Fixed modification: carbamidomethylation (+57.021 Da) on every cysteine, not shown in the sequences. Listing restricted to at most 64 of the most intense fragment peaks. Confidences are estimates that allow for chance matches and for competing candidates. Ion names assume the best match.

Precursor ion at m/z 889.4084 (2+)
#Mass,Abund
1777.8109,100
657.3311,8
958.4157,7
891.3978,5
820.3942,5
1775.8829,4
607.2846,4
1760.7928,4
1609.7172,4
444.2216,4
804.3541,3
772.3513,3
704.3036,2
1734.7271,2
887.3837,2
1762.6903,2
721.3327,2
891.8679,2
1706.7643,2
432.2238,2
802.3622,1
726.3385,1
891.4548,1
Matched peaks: y3+ +EQR (432.2238), y5+ +PQ (657.3311), y6+ +D (772.3513), y7+ +D (887.3837), y8+ +A (958.4157), y13+ (1609.7172), y14+ +P (1706.7643), b4+ (444.2216), b5+ +Y (607.2846), b6+ +N (721.3327), b7+ +V (820.3942), b6-NH3+ (704.3036), p+ (1777.8109)
Peptide candidates:
* APQFYNVADDPQEQR - 0.99
Modified residues: none | Formula: C77H112N22O27 | Mass error: -2.5 ppm | Explained intensity: 85% | Backbone bonds with an ion: 10 of 14 | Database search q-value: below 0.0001 | Protein: Sulfatase (Amuc_1182, B2URC2) | Species: Akkermansia muciniphila

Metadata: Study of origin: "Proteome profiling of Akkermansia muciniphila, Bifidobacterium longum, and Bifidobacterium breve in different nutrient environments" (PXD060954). The specimen is from Akkermansia muciniphila ATCC BAA-835. Recorded for this sample: strain: ATCC BAA-835; treatment: monoculture; medium: BHI base medium; material: cell pellet; time: 24 h. The digesting enzyme was trypsin. The spectra were recorded on timsTOF Pro.